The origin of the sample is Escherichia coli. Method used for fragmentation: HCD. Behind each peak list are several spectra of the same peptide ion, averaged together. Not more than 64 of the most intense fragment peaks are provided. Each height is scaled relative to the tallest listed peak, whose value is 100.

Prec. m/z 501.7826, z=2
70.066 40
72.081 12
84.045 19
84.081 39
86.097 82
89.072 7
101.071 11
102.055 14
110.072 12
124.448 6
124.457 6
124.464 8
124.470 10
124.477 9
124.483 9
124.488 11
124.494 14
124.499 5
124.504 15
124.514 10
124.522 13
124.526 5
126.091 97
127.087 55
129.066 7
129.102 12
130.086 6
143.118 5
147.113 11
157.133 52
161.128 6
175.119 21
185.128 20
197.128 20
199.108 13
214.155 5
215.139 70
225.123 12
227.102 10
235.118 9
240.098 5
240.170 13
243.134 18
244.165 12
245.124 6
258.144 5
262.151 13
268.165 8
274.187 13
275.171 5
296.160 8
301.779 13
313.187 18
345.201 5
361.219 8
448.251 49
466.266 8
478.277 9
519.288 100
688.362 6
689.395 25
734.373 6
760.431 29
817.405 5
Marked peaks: y(1) = 175.119; y(2) = 262.151; y(3) = 361.219; y(4) = 448.251; y(5) = 519.288; y(6) = 689.395; y(6)++ = 345.201; y(7) = 760.431; b(2) = 243.134; y(2)-NH3 = 245.124; b(2)-H2O = 225.123; b(3)-H2O = 296.160; b(4)-H2O = 466.266; a(1) = 102.055; a(2) = 215.139; internal-LA-CO = 157.133; internal-LA = 185.128; internal-ASV = 258.144; internal-AK(+42.01)A = 313.187; V immonium = 72.081; E-H2O immonium = 84.045; L/I immonium = 86.097; K(ac)-NH3 immonium = 126.091; K(ac) immonium = 143.118
ID: ELAK(+42.01)ASVSR [99%]
Molecular formula: C42H75N13O15 | Matched intensity: 59% | Order not shown by the fragments: E1-L2